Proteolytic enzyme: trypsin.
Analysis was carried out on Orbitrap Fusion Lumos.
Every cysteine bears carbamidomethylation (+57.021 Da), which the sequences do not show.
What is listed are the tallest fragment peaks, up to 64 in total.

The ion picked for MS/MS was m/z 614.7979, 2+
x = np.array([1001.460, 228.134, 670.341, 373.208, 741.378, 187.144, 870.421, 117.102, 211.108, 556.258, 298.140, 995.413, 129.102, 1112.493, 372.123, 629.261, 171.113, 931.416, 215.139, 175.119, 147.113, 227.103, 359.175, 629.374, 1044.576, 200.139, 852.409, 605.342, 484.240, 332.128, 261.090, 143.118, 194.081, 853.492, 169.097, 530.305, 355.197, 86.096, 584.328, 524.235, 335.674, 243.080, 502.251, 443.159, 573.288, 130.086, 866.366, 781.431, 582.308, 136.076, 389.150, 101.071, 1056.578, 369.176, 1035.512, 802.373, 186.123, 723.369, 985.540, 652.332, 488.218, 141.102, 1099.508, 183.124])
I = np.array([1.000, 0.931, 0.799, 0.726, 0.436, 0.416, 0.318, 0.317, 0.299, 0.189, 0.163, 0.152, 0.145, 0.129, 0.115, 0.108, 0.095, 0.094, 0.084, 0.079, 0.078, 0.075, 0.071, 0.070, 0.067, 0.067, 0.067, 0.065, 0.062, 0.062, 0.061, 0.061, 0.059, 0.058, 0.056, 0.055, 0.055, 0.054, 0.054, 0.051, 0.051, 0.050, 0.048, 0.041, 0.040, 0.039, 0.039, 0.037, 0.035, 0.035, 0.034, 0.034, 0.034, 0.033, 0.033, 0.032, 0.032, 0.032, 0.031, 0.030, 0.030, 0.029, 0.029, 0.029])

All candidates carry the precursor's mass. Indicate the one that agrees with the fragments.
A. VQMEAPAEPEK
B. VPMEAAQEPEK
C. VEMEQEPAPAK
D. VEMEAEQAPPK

The answer is A. b and y ions with a match: 12 for A, 3 for B, 1 for C and 1 for D.

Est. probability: 99%
Ions assigned:
147.113,y1
373.208,y3
502.251,y4
573.288,y5
670.341,y6
335.674,y6(2+)
741.378,y7
870.421,y8
1001.460,y9
228.134,b2
359.175,b3
488.218,b4
129.102,y1-H2O
130.086,y1-NH3
355.197,y3-H2O
484.240,y4-H2O
556.258,y5-NH3
652.332,y6-H2O
723.369,y7-H2O
852.409,y8-H2O
1112.493,y10-NH3
211.108,b2-NH3
200.139,a2
141.102,int(AP-CO)
169.097,int(AP)
227.103,int(EP)
243.080,int(ME-H2O)
261.090,int(ME)
298.140,int(EAP)
332.128,int(MEA)
369.176,int(EAPA)
389.150,int(QME)
524.235,int(PAEPE)
101.071,imm Q